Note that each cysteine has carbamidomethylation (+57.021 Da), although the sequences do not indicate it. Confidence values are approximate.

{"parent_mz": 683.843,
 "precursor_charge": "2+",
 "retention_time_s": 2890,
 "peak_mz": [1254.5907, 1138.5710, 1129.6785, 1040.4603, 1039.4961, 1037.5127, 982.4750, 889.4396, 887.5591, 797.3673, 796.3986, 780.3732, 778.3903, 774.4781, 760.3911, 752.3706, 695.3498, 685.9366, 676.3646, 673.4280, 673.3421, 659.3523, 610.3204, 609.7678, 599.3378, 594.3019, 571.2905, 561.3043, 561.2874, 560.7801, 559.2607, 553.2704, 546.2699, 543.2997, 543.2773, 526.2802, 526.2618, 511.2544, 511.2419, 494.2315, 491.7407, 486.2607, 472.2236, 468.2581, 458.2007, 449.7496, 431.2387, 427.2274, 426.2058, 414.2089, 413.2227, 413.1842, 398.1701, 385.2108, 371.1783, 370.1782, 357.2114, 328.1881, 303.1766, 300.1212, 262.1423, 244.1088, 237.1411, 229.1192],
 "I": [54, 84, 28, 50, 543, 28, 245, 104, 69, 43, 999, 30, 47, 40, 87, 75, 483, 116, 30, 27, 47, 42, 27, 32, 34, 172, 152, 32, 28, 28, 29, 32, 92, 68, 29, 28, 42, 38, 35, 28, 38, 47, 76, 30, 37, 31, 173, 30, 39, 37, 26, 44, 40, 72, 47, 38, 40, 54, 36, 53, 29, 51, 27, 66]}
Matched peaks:
y2 303.1766
y3 431.2387
y4 594.3019
y5 695.3498
y6 796.3986
y7 982.4750
y7^2+ 491.7407
y8 1039.4961
y9 1138.5710
b2 229.1192
b3 328.1881
b4 385.2108
b5 571.2905
y3-17 414.2089
y6-18 778.3903
y8-18^2+ 511.2419
y9-18^2+ 560.7801
int. GW 244.1088
Peptide: LDVGWTTYQQR
Confidence: 99%
Mods: none
Chemical formula: C61H91N17O19
Monoisotopic mass: 1365.6677 Da
Matched intensity: 62%
Cleavages seen: 8 of 10
Neutral mass: 1365.671 Da

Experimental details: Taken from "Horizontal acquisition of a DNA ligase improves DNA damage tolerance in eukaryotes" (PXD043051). The sample was obtained from Adineta vaga. Experimental condition: material: whole animal soluble protein extract. Protease used: trypsin. Acquisition was done on timsTOF Pro.